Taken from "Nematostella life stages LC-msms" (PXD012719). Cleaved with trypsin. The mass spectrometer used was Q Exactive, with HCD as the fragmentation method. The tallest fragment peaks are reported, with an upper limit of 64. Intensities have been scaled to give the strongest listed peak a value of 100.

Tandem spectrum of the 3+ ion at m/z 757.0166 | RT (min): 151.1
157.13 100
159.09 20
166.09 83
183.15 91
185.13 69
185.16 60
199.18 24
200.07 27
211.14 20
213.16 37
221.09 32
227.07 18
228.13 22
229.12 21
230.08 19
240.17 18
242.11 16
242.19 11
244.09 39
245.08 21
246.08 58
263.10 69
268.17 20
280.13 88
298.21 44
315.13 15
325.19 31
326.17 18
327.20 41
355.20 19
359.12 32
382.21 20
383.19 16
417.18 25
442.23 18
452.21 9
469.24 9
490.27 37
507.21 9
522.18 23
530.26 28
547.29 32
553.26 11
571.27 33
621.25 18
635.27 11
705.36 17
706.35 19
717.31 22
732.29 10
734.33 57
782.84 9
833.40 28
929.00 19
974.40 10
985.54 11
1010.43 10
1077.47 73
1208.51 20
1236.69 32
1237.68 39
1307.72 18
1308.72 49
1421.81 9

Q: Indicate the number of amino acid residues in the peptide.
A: Residues: 20.

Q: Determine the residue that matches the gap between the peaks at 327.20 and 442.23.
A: The gap is 115.03, which matches aspartate (D), residue mass 115.03.

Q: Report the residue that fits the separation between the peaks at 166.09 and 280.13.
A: Peak-to-peak difference 114.04; matches asparagine (N), residue mass 114.04.

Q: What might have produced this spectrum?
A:
#1 LVNDEYVEDMLNEASGPINF (prob. 99%)

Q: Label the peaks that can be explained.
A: 166.09 y1, 185.16 a2, 213.16 b2, 242.11 SGP internal, 263.10 y2-NH3, 268.17 GPI internal, 280.13 y2, 315.13 NEA internal, 325.19 PIN internal, 327.20 b3, 355.20 SGPI internal, 359.12 NDE internal, 382.21 GPIN internal, 442.23 b4, 490.27 y4, 507.21 DEYV internal, 522.18 NDEY internal, 530.26 y5-NH3, 547.29 y5, 553.26 b5-H2O, 571.27 b5, 705.36 y7, 717.31 b6-NH3, 734.33 b6, 833.40 b7, 1077.47 b9, 1208.51 b10

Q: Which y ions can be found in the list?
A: y1, y2, y4, y5 and y7.

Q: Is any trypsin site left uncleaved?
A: No.